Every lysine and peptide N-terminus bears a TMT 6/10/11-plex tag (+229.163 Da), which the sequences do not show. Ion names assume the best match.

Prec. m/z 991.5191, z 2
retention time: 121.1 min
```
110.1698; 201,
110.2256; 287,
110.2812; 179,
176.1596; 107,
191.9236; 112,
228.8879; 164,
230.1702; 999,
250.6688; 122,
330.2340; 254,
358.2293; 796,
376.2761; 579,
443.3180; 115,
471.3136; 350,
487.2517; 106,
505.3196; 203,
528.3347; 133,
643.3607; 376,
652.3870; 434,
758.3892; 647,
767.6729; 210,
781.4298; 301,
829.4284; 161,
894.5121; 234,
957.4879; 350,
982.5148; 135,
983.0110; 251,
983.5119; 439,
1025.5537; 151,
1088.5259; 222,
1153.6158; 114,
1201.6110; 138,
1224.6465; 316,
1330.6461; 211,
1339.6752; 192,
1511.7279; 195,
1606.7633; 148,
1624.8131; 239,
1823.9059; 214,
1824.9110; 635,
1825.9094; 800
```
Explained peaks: 376.2761 y1 +K | 505.3196 y2 +E | 652.3870 y3 +F | 781.4298 y4 +E | 894.5121 y5 +L | 1025.5537 y6 +M | 1153.6158 y7 +Q | 1224.6465 y8 +A | 1339.6752 y9 +D | 1511.7279 y11 +GD | 1624.8131 y12 +L | 358.2293 b1 +Q | 471.3136 b2 +L | 528.3347 b3 +G | 643.3607 b4 +D | 758.3892 b5 +D | 829.4284 b6 +A | 957.4879 b7 +Q | 1088.5259 b8 +M | 1201.6110 b9 +L | 1330.6461 b10 +E | 1606.7633 b12 +FE | 330.2340 a1 | 443.3180 a2 | 982.5148 p-H2O²⁺ | 983.0110 p-NH3²⁺ | 230.1702 tag ion | 983.5119 p-NH3²⁺ iso1
Interpretation: QLGDDAQMLEFEK
Confidence: 99%
Chemical formula: C81[13C]8H142N18[15N]2O28S | Monoisotopic mass: 1981.0232 Da | Error: +0.2 ppm | Explained intensity: 73% | Cleavages seen: 12 of 12 | From protein: Protein translocase subunit SecA (secA, A0AAP8J252) | Protein's organism: Lacticaseibacillus rhamnosus | Precursor neutral mass: 1981.024 Da | Order not fixed by the main ion series: none

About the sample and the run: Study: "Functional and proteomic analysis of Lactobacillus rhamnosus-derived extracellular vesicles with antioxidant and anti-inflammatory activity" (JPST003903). The biological source of the sample is Lacticaseibacillus rhamnosus. Sample conditions: strain: BS-Pro-8 (KCTC 15876BP); material: bacterial vesicles (extracellular vesicles and cell-derived vesicles, pooled); method: TMT 6-plex, nano-LC C18, Orbitrap Exploris 480; tmt channels: extracellular vesicles and cell-derived vesicles. Proteins were digested with trypsin. For these spectra the fragmentation method was HCD.